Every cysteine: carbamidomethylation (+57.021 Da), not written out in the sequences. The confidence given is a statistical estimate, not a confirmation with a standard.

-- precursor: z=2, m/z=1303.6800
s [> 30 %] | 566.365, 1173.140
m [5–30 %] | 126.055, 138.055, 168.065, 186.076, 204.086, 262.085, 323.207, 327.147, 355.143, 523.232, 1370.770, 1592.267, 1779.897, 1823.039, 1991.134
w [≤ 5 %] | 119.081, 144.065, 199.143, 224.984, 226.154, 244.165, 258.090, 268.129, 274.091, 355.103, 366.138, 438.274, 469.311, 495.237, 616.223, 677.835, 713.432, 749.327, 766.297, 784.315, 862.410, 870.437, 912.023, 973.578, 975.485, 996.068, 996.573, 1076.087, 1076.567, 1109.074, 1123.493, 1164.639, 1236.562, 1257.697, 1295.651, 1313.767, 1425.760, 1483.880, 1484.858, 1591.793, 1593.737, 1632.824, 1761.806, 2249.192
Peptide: TCPPCPAPELLGGPSVFLFPPKPK
ID confidence: 99%
Elemental formula: C122H188N28O31S2; Precursor error: +0.7 ppm; Intensity explained: 68%; Bonds covered: 12 of 23; Measured neutral mass: 2605.345 Da
Fragment annotation: 226.154: y2-H2O, 244.165: y2, 258.090: int(CP), 262.085: b2, 323.207: int(PPK), 355.143: int(CPP), 469.311: y4, 523.232: int(PPCPA), 566.365: y5, 616.223: b5, 713.432: y6, 766.297: b7-H2O, 784.315: b7, 912.023: y17²⁺, 973.578: y8, 996.068: y19²⁺, 996.573: y19²⁺ 13C, 1076.087: y20²⁺, 1123.493: b10, 1164.639: y22-NH3²⁺, 1173.140: y22²⁺, 1236.562: b11, 1313.767: y12, 1370.770: y13, 1483.880: y14, 1823.039: y17, 1991.134: y19

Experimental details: The biological material was derived from Homo sapiens. Recorded for this sample: material: urine; clinical group: healthy; extract: protein fraction (ultrafiltration retentate, digested); fraction: fraction 6; method: LC-MS/MS, Q Exactive. Fragmentation: HCD.